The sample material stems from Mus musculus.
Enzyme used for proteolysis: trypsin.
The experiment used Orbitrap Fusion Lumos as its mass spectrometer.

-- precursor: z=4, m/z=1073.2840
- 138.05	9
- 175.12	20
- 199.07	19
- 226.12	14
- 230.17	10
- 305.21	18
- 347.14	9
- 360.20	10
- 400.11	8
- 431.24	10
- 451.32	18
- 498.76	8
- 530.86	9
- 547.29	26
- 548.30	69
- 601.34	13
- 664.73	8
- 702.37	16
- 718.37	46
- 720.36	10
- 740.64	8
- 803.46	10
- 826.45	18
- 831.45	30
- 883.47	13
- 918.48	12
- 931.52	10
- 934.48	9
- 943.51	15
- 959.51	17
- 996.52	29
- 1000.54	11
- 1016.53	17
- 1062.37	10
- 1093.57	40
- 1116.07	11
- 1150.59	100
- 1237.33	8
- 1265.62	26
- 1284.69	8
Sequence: (+304.21)-AGDP(+15.99)GLQGPAGAP(+15.99)GEK(+304.21)GEPGDDGPSGLDGPP(+15.99)GPQGLAGQR 0.20; else (+304.21)-AGDP(+15.99)GLQGPAGAPGEK(+304.21)GEP(+15.99)GDDGPSGLDGPP(+15.99)GPQGLAGQR 0.20; else something unlisted 0.60
The peaks do not settle the modification site.
Identified fragments for the leading candidate: 175.12 -> y1+, 360.20 -> y3+, 431.24 -> y4+, 601.34 -> y6+, 826.45 -> y8+, 883.47 -> y9+, 996.52 -> y10+, 498.76 -> y10++, 1093.57 -> y11+, 547.29 -> y11++, 1150.59 -> y12+, 1265.62 -> y13+, 548.30 -> b3+, 718.37 -> b5+, 831.45 -> b6+, 959.51 -> b7+, 1016.53 -> b8+, 803.46 -> a6+, 931.52 -> a7+, 226.12 -> int(PQ), 918.48 -> int(P(+15.99)GEK(+304.21)GE), 305.21 -> intact tag